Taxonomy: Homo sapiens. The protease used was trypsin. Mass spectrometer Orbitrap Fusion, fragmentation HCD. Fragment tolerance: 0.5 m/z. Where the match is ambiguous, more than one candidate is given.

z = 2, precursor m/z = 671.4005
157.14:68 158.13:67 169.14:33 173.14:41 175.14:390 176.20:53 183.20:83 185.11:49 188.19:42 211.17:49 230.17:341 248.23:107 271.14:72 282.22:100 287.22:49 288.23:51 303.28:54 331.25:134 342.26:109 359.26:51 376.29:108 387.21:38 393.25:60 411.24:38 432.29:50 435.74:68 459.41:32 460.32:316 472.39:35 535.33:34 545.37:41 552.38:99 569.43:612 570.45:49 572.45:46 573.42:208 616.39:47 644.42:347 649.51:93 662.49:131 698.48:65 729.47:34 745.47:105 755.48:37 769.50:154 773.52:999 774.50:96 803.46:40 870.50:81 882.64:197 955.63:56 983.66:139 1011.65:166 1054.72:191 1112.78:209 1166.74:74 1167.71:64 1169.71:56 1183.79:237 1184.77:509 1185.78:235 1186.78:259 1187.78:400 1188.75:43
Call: (tmt)-TELAEPIAIR, probability 0.99
Modifications: a TMT 6/10/11-plex tag on the N-terminus
Molecular formula: C57[13C]4H105N14[15N]O18
Calculated mass: 1340.7867 Da
Taxon: Homo sapiens
Peaks accounted for: [(157.14, "y1-H2O"), (175.14, "y1"), (271.14, "y2-NH3"), (288.23, "y2"), (303.28, "a1"), (331.25, "b1"), (342.26, "y3-NH3"), (359.26, "y3"), (376.29, "y7-H2O++"), (432.29, "a2"), (460.32, "b2"), (472.39, "y4"), (545.37, "a3"), (552.38, "y5-NH3"), (569.43, "y5"), (570.45, "y5 isotope"), (573.42, "b3"), (616.39, "a4"), (644.42, "b4"), (662.49, "p-H2O++"), (698.48, "y6"), (745.47, "a5"), (755.48, "b5-H2O"), (769.50, "y7"), (773.52, "b5"), (774.50, "b5 isotope"), (870.50, "b6"), (882.64, "y8"), (955.63, "a7"), (983.66, "b7"), (1011.65, "y9"), (1054.72, "b8"), (1167.71, "b9")]